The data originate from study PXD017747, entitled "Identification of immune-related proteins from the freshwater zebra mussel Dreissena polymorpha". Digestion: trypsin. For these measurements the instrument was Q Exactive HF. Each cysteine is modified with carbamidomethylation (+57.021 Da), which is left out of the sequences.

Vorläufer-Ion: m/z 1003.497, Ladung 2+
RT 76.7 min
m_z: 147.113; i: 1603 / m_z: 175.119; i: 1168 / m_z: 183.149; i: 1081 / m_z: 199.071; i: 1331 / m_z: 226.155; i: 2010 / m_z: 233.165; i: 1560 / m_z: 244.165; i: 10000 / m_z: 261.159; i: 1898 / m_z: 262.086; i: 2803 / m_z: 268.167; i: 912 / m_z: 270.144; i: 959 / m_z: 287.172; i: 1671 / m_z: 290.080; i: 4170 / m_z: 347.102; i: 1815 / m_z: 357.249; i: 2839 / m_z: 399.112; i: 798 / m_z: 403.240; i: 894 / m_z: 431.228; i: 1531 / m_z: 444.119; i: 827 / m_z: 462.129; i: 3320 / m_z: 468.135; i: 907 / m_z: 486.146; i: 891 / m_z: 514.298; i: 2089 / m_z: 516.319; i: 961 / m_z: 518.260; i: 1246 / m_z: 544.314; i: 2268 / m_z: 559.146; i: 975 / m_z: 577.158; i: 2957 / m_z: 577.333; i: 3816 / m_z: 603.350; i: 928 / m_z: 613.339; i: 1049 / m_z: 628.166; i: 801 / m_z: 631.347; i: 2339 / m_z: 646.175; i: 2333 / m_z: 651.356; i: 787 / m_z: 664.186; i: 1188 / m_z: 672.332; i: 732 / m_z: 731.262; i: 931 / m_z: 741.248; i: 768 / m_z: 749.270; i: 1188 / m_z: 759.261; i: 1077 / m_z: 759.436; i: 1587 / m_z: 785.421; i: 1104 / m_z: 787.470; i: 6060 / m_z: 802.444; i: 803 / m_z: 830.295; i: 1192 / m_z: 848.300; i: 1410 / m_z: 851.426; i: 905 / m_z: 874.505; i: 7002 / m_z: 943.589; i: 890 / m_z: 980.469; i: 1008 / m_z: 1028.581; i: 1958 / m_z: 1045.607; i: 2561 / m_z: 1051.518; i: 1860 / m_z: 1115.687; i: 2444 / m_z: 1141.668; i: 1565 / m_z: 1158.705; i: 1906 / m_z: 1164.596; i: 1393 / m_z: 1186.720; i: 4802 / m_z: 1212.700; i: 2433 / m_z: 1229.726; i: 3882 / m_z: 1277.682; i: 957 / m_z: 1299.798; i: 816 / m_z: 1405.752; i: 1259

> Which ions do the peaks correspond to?
147.113: y1; 226.155: y2-H2O; 244.165: y2; 262.086: a2; 268.167: internal PIG; 290.080: b2; 347.102: b3; 357.249: y3; 431.228: internal PIGY; 444.119: b4-H2O; 462.129: b4; 514.298: y9-H2O++; 544.314: internal PIGYL; 559.146: b5-H2O; 577.158: b5; 577.333: y5; 646.175: b6-H2O; 664.186: b6; 759.261: b7-H2O; 787.470: y7; 830.295: b8-H2O; 848.300: b8; 874.505: y8; 1028.581: y9-NH3; 1045.607: y9; 1141.668: y10-NH3; 1212.700: y11-NH3; 1229.726: y11

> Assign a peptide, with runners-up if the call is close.
1. CEGDDSIAIK[Carbamyl]SPIGYLPK [strong]